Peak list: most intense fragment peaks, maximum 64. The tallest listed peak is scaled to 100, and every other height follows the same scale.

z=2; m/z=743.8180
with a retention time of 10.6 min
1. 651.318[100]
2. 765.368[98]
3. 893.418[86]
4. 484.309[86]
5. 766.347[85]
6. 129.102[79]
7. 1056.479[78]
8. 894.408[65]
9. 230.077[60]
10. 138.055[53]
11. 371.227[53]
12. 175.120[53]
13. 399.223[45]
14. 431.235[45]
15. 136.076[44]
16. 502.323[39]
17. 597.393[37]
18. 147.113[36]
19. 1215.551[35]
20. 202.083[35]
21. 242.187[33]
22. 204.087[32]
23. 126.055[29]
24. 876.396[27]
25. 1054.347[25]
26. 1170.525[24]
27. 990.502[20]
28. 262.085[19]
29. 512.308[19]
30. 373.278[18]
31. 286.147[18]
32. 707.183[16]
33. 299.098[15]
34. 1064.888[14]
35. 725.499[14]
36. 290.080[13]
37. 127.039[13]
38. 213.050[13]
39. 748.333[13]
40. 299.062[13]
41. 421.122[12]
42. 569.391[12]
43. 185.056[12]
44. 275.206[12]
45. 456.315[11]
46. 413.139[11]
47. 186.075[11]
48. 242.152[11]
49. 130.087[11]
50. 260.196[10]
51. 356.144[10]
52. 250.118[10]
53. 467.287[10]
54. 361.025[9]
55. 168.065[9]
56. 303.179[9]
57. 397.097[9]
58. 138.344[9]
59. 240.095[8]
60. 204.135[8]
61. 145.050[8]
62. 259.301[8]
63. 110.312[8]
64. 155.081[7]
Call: NDSNYQNGYQQR, 99%
Share of listed intensity explained: 40%
Cleavages seen: 9 of 11
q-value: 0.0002
From protein: Caprin homolog (409086, A0A7M7R323)
Order taken from the database: N1-D2, G8-Y9
Peaks accounted for: 175.120 (y1), 303.179 (y2), 431.235 (y3), 651.318 (y5), 765.368 (y6), 893.418 (y7), 1056.479 (y8), 1170.525 (y9), 230.077 (b2), 286.147 (y2-NH3), 748.333 (y6-NH3), 876.396 (y7-NH3), 213.050 (b2-NH3), 299.098 (b3-H2O), 413.139 (b4-H2O), 202.083 (a2), 136.076 (Y immonium)

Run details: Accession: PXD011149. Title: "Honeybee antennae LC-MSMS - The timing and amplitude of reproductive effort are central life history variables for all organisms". The sample comes from Apis mellifera. Protein cleavage by trypsin. MS/MS acquired on Q Exactive.